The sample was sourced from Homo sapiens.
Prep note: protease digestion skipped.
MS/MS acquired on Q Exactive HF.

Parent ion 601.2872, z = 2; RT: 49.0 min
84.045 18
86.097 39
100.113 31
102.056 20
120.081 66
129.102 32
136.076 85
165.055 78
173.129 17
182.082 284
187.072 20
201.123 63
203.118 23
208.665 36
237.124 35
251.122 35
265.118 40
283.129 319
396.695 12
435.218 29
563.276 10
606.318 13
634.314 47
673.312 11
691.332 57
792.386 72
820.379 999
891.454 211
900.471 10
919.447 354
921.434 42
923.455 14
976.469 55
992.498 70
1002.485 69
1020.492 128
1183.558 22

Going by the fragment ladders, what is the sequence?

A precursor at m/z 601.2872 with charge 2+ means a neutral mass of 1200.560 Da.

y ions read from the C-terminal end; the starting point is water plus a proton (19.018):
y1 182.082: +163.064 = Y
y2 283.129: +101.047 = T
y ion 923.455: +640.326 = an open gap
Gap from the last y ion to MH+: 278.11 = a gap (could be F + M, in either order)

b ladder, starting at 1.007 for a proton, read from the N-terminus:
b ion 435.218: +434.211 = an open gap
b ion 563.276: +128.058 = Q
b ion 634.314: +71.038 = A
b ion 691.332: +57.018 = G
b ion 820.379: +129.047 = E
b ion 919.447: +99.068 = V
b ion 1020.492: +101.045 = T
MH+ - H2O - last b ion: 163.06 = Y

Joining the ladders at b 435.218 and y 923.455: 156.10 = R

Together the steps give [gap 278.11]RQAGEVTY, with each open stretch written as its mass.

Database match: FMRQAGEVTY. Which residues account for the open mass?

The gap of 278.11 is FM, calculated 278.109.
The peptide's calculated mass is 1200.560 Da.

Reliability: 99%
Annotation: 84.045 (imm. E-H2O); 102.056 (imm. E); 120.081 (imm. F); 136.076 (imm. Y); 173.129 (internal VT-CO); 182.082 (y1); 187.072 (internal GE); 201.123 (internal VT); 251.122 (a2); 265.118 (y2-H2O); 283.129 (y2); 435.218 (b3); 563.276 (b4); 606.318 (a5); 634.314 (b5); 691.332 (b6); 792.386 (a7); 820.379 (b7); 891.454 (a8); 919.447 (b8); 923.455 (y8); 992.498 (a9); 1002.485 (b9-H2O); 1020.492 (b9)